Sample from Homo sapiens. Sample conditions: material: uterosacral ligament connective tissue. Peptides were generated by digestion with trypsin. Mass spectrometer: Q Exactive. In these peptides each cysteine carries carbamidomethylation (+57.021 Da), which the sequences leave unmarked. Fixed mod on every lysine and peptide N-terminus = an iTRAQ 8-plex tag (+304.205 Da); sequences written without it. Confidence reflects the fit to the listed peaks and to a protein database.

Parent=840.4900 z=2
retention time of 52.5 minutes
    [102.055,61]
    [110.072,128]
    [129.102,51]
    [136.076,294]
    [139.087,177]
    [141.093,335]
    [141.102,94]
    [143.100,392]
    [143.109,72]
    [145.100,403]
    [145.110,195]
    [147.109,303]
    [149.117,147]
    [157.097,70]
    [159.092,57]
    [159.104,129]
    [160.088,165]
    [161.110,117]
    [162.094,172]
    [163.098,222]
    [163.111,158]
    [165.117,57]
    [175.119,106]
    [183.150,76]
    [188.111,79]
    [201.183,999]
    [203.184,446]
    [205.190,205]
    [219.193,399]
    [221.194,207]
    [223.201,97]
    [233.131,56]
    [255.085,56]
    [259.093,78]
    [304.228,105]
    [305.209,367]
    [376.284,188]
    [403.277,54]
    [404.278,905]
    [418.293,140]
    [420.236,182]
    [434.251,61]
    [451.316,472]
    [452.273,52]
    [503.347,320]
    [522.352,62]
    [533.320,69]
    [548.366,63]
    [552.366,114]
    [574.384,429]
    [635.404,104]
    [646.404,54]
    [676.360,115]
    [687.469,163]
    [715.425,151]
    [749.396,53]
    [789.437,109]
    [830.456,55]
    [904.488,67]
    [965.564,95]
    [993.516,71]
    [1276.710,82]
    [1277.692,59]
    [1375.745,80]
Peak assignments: 451.316 = y1+, 552.366 = y2+, 715.425 = y3+, 830.456 = y4+, 993.516 = y5+, 1276.710 = y8+, 404.278 = b1+, 503.347 = b2+, 574.384 = b3+, 687.469 = b4+, 965.564 = b6+, 376.284 = a1+, 136.076 = imm. Y, 305.209 = intact tag
Proposed peptide: VVAIYDYTK
Assignment confidence: 99%
Mods: only the fixed ones
Molecular formula: C65[13C]14H126N16[15N]2O21
Error: -6.0 ppm
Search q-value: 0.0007